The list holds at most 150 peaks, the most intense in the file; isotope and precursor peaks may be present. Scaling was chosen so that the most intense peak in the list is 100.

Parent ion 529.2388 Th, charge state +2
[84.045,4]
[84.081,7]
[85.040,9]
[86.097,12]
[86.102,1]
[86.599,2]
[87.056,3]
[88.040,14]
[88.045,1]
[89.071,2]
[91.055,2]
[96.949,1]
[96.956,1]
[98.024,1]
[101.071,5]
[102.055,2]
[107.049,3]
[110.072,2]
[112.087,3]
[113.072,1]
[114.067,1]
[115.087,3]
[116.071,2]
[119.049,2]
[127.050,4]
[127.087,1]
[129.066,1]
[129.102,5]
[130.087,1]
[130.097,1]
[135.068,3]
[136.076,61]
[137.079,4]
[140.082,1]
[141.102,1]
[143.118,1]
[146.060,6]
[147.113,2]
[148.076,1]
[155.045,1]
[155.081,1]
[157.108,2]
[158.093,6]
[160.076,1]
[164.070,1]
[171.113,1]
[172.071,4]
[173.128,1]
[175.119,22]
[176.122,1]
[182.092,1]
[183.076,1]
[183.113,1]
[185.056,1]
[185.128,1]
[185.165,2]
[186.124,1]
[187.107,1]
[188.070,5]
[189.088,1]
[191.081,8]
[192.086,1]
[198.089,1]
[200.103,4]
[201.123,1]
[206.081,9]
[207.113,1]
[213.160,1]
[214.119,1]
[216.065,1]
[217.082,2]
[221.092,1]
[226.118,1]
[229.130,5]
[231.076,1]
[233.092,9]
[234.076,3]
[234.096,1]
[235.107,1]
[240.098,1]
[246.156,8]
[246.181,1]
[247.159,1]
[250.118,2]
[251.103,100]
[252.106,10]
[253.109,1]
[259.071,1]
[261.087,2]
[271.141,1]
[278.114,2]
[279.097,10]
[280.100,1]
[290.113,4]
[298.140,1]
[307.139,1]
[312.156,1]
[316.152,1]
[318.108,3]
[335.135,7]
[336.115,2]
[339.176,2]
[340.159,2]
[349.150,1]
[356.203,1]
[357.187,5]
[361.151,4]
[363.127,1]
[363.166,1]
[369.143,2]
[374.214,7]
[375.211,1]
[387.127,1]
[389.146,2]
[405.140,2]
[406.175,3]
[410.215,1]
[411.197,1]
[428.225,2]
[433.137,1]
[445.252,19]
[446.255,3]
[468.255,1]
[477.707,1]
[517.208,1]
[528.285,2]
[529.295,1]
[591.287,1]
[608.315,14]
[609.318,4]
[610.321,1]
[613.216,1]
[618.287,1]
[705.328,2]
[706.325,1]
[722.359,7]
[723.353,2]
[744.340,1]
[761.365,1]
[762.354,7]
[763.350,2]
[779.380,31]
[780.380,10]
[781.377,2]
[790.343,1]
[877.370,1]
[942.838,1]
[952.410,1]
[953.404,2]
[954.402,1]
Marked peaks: 84.045 immonium Q-NH3, 87.056 immonium N, 88.040 a1, 101.071 immonium Q, 112.087 immonium R-NH3, 136.076 immonium Y, 137.079 immonium Y 13C, 157.108 y1-H2O, 158.093 y1-NH3, 172.071 int GN, 175.119 y1, 176.122 y1 13C, 200.103 int AQ, 207.113 int YA-CO, 221.092 int YG, 229.130 y2-NH3, 235.107 int YA, 246.156 y2, 247.159 y2 13C, 250.118 int NY-CO, 251.103 a2, 252.106 a2 13C, 253.109 a2 13C2, 261.087 b2-H2O, 271.141 int AQA, 278.114 int NY, 279.097 b2, 280.100 b2 13C, 318.108 b3-H2O, 335.135 int YGN, 336.115 b3, 349.150 int NYA, 356.203 y3-H2O, 357.187 y3-NH3, 363.166 int YAQ, 374.214 y3, 406.175 int GNYA, 428.225 y4-NH3, 433.137 b4-NH3, 445.252 y4, 446.255 y4 13C, 591.287 y5-NH3, 608.315 y5, 609.318 y5 13C, 610.321 y5 13C2, 705.328 y6-NH3, 706.325 y6-NH3 13C, 722.359 y6, 762.354 y7-NH3, 779.380 y7, 780.380 y7 13C, 781.377 y7 13C2
Best hit: DYGNYAQAR
Conf.: high
Competing matches: -
Modifications: none; Explained intensity: 69%; Bonds covered: 7 of 8; Precursor neutral mass: 1056.463 Da

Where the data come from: Enzyme used for proteolysis: trypsin. Ions fragmented via HCD.